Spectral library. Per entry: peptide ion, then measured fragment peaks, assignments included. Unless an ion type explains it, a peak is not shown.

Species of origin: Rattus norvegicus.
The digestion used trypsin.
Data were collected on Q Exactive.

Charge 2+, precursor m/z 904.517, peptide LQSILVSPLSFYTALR
120.080 21 F immonium
136.075 12 Y immonium
173.128 5 SI-CO internal
175.118 17 y1
199.180 4 IL-CO internal
201.122 20 SI internal
216.097 9 QS internal
225.122 10 b2-NH3
227.174 9 IL internal
242.149 52 b2
296.196 9 SIL-H2O internal
311.173 48 b3-H2O
314.204 19 SIL internal
329.181 41 b3
424.254 25 b4-H2O
442.270 14 b4
857.456 8 y7
1067.587 60 y9
1154.605 100 y10
1253.678 54 y11
1366.753 39 y12
1479.837 5 y13
1566.884 21 y14
Match confidence: high